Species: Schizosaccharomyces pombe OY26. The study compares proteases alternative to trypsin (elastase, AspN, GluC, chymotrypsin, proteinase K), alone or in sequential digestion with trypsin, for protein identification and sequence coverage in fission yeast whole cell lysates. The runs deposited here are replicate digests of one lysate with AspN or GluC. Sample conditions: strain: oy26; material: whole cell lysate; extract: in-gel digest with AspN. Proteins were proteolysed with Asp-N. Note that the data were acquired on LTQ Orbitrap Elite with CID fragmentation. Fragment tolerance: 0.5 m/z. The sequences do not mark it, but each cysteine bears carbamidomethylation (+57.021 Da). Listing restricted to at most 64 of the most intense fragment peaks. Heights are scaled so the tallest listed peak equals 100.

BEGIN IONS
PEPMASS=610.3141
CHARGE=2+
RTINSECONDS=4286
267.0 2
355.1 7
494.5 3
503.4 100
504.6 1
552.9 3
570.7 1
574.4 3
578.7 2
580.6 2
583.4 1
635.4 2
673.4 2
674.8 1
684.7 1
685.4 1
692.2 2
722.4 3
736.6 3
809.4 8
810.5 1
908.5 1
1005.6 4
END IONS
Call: DVPVSSPDYLK 0.99
Modified residues: none | Precursor mass error: +0.4 ppm | Matched intensity: 79% | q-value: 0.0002 | Species: Schizosaccharomyces pombe | Neutral mass: 1218.614 Da | Order not fixed by the main ion series: P3-V4, S6-K11
Annotation: y6 = 722.4, y7 = 809.4, y9 = 1005.6, y9²⁺ = 503.4, y10²⁺ = 552.9, y9-H2O²⁺ = 494.5, y7 iso1 = 810.5